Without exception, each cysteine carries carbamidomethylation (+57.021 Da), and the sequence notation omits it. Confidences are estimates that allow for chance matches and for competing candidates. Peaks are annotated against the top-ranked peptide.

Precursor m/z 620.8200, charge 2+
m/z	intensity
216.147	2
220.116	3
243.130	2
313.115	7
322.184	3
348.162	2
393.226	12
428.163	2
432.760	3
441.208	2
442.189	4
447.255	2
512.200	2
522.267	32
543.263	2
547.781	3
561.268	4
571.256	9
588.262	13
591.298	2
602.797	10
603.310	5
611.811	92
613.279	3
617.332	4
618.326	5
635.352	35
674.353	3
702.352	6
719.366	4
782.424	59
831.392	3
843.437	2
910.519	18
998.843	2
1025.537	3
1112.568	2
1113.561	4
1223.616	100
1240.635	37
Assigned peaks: 322.184 y2 +FR | 393.226 y3 +A | 522.267 y4 +E | 635.352 y5 +L | 782.424 y6 +F | 910.519 y7 +K | 1025.537 y8 +D | 1112.568 y9 +S | 719.366 b6 | 617.332 y5-H2O | 618.326 y5-NH3 | 447.255 y7-NH3++ | 547.781 y9-H2O++ | 313.115 b3-H2O | 441.208 b4-H2O | 442.189 b4-NH3 | 702.352 b6-NH3 | 831.392 b7-NH3 | 611.811 p-H2O++ | 1240.635 p
Putative peptide: QSDKFLEAFR (99%)
Modified residues: none
Theoretical neutral mass: 1239.6248 Da
Backbone bonds with an ion: 8 of 9
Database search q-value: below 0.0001
Precursor neutral mass: 1239.625 Da

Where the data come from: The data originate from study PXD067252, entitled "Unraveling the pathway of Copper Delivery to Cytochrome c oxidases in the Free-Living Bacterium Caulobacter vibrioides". The sample was sourced from Caulobacter vibrioides NA1000. Sample conditions: strain: NA1000; material: whole cells. Proteins were subjected to digestion with trypsin. Spectra were acquired on timsTOF Pro.